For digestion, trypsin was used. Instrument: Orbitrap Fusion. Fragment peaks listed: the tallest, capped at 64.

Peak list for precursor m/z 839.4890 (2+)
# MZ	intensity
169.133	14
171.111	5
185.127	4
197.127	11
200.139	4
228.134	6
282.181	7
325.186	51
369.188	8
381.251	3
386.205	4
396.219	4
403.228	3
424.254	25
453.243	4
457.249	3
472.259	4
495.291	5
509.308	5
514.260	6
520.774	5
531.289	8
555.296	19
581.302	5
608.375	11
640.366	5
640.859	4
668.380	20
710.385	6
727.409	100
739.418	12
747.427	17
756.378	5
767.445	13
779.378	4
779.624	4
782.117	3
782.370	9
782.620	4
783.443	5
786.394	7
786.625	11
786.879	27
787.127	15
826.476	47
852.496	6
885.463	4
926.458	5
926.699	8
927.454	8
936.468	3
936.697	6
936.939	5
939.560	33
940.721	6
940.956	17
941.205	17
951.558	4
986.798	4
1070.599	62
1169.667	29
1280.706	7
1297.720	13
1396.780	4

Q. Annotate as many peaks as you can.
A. y3 at 403.23 | y4 at 531.29 | y6 at 727.41 | y7 at 826.48 | y8 at 939.56 | y9 at 1070.60 | y10 at 1169.67 | y11 at 1297.72 | y12 at 1396.78 | y13 2+ at 747.43 | b2 at 185.13 | b3 at 282.18 | b4 at 381.25 | b5 at 509.31 | b6 at 608.38 | b7 at 739.42 | b8 at 852.50 | b9 at 951.56 | y3-NH3 at 386.21 | y4-NH3 at 514.26 | y6-NH3 at 710.39 | y11-NH3 at 1280.71 | y11-NH3 2+ at 640.86 | int PV-CO at 169.13 | int PV at 197.13 | int VQ-CO at 200.14 | int VQ at 228.13 | int PVQ at 325.19 | int PVQV at 424.25 | int PVQQ at 453.24 | int QVMI at 472.26 | int PVQVM at 555.30 | int PVQQQ at 581.30 | int PVQVMI at 668.38

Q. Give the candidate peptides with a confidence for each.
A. IAPVQVMIVPVQQQK [very high, 99%]